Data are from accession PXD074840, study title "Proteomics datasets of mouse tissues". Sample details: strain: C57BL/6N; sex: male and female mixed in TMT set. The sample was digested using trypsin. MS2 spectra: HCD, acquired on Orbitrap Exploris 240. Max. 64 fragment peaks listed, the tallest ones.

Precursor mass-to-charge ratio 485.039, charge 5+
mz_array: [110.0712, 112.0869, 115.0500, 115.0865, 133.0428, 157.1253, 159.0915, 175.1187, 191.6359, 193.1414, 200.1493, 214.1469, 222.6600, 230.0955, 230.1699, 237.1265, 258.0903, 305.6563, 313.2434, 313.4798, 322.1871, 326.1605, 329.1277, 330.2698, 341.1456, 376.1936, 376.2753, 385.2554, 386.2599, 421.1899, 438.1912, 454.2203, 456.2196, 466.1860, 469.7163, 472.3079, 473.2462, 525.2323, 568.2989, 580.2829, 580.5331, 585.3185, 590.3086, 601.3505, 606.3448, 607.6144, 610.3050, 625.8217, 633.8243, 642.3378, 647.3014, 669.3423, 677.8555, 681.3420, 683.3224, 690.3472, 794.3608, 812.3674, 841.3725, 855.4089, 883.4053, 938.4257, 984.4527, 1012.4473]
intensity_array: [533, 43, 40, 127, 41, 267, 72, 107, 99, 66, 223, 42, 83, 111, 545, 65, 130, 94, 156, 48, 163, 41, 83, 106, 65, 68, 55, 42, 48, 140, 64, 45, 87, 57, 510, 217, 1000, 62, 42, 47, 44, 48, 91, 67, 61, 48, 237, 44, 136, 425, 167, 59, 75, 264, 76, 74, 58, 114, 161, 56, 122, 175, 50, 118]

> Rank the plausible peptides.
NK[TMT6plex]EWRPQDAEPC[Carbamidomethyl]AHPNSR, very strong, 99%

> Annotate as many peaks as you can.
immonium H: 110.0712
immonium R-NH3: 112.0869
immonium C(cam): 133.0428
immonium W: 159.0915
y1: 175.1187
PC[Carbamidomethyl]-CO internal: 230.0955
whole tag: 230.1699
y4 2+: 237.1265
PC[Carbamidomethyl] internal: 258.0903
y5 2+: 305.6563
y8 3+: 313.4798
PC[Carbamidomethyl]A internal: 329.1277
PQD internal: 341.1456
y3: 376.1936
y7 2+: 421.1899
y4-NH3: 456.2196
PC[Carbamidomethyl]AH internal: 466.1860
y8 2+: 469.7163
b2: 472.3079
y4: 473.2462
y9-H2O 2+: 525.2323
WRPQ internal: 568.2989
b3: 601.3505
y15 3+: 607.6144
y5: 610.3050
b8-NH3 2+: 633.8243
b8 2+: 642.3378
b9-NH3 2+: 669.3423
b9 2+: 677.8555
y6: 681.3420
y7: 841.3725
y8: 938.4257

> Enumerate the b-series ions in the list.
b2, b3, b8 and b9.

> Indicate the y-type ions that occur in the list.
y1, y3, y4, y5, y6, y7, y8 and y15.

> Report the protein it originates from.
Phosphoenolpyruvate carboxykinase, cytosolic [GTP] (Pck1, Q9Z2V4), residues 388 to 405.

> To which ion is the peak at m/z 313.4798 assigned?
Peak m/z 313.4798 -> y8 3+: the last 8 residues (PCAHPNSR), charge 3+.